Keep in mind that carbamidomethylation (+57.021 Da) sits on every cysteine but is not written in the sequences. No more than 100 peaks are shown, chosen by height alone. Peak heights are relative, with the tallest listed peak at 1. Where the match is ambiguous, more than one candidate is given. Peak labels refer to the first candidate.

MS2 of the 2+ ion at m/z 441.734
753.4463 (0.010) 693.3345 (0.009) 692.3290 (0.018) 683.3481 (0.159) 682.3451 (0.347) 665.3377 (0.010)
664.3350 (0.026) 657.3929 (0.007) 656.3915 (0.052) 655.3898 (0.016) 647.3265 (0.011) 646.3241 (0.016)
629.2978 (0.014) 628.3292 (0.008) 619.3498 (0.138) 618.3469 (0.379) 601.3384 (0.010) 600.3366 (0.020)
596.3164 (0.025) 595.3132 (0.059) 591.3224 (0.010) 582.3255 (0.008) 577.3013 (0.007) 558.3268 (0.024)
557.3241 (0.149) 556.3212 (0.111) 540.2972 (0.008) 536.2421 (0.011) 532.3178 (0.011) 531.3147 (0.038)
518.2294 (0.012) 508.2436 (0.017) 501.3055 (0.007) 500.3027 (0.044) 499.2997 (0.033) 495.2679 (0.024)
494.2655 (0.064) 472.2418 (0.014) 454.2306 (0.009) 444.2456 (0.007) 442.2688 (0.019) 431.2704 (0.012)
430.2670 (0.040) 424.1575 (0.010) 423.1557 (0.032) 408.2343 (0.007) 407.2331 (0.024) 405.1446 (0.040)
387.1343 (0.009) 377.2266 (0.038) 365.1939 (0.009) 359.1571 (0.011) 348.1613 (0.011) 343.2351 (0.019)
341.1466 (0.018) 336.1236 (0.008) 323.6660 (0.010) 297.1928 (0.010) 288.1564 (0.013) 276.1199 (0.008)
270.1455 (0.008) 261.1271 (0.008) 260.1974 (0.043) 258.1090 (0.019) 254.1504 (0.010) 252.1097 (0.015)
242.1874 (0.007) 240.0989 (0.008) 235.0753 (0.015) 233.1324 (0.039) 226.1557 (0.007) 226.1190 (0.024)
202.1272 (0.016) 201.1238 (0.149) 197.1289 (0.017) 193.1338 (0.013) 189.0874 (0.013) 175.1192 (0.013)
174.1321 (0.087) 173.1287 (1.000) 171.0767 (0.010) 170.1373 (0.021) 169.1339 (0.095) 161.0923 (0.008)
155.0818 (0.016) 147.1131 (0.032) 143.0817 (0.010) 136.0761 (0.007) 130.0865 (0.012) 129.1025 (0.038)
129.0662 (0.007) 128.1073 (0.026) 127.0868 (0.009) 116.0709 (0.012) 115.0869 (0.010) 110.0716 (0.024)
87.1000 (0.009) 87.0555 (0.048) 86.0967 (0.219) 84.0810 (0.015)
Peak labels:
mz,ion
147.1131,y1
260.1974,y2
407.2331,y3
494.2655,y4
595.3132,y5
682.3451,y6
201.1238,b2
288.1564,b3
129.1025,y1-H2O
130.0865,y1-NH3
242.1874,y2-H2O
343.2351,y3-CH4SO
430.2670,y4-CH4SO
531.3147,y5-CH4SO
577.3013,y5-H2O
618.3469,y6-CH4SO
664.3350,y6-H2O
270.1455,b3-H2O
173.1287,a2
161.0923,ST-CO internal
171.0767,ST-H2O internal
189.0874,ST internal
233.1324,M(+15.99)L-CO internal
235.0753,SM(+15.99) internal
258.1090,STS-H2O internal
261.1271,M(+15.99)L internal
276.1199,STS internal
336.1236,TSM(+15.99) internal
348.1613,SM(+15.99)L internal
423.1557,STSM(+15.99) internal
84.0810,K-NH3 immonium
86.0967,L/I immonium
87.1000,L/I immonium iso1
174.1321,a2 iso1
202.1272,b2 iso1
408.2343,y3 iso1
424.1575,STSM(+15.99) internal iso1
431.2704,y4-CH4SO iso1
495.2679,y4 iso1
532.3178,y5-CH4SO iso1
596.3164,y5 iso1
619.3498,y6-CH4SO iso1
665.3377,y6-H2O iso1
683.3481,y6 iso1
Potential peptides:
#1 SLSTSM(+15.99)LK, 0.99
Chemical formula: C36H67N9O14S
Calculated monoisotopic mass: 881.4528 Da
Intensity explained: 73%
Cleavages seen: 6 of 7
Neutral mass: 881.453 Da

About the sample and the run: The sample was prepared from Borreliella burgdorferi.